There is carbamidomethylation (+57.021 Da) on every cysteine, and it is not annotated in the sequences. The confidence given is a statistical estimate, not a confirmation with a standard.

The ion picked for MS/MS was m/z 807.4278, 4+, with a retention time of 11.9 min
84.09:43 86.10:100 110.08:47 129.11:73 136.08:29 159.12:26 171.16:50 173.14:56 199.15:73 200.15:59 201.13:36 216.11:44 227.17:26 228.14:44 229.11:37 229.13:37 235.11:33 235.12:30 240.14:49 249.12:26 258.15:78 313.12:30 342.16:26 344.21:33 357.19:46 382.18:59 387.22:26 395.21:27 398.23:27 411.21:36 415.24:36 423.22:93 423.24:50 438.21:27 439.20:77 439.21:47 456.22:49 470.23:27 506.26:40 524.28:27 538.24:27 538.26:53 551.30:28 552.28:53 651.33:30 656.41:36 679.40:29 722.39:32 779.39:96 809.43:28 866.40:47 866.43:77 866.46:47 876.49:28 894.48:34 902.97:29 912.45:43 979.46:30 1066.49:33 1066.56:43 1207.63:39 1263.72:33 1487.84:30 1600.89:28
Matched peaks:
779.39	y7
423.22	y3
258.15	y2-18
439.20	b5-17
866.43	y8
382.18	b4-17
552.28	b6-17
538.26	y4
456.22	b5
228.14	b2
1066.56	y10
415.24	internal PVFA
894.48	b18-17^2
1263.72	b13-18
722.39	y6
651.33	y5
1487.84	b15-18
679.40	b7-18
902.97	b18^2
876.49	b9-17
1600.89	b16-18
551.30	b6-18
438.21	b5-18
395.21	internal LGHS
387.22	internal VSLS
Call: QVNGGLKPVFALGHSLGEVSAVSLSGALDFEK
Certainty: highly likely
Alternatives: -
Mods: none; Calculated monoisotopic mass: 3225.7034 Da; Precursor error: -6.6 ppm; Explained intensity: 42%; Bonds covered: 10 of 31; Precursor neutral mass: 3225.682 Da

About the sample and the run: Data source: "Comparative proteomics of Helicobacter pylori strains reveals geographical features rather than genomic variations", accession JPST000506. The study profiles the whole proteomes of 7 Helicobacter pylori strains by LC-MS/MS. It searches the data against a non-redundant tryptic peptide database built from 52 sequenced H. pylori genomes, so that strains without a sequenced genome can also be analysed. Strains are clustered by proteome profile and compared with genome-based clustering, and phosphorylation sites are identified. Experimental condition: organism: Helicobacter pylori. The enzyme used for digestion was trypsin.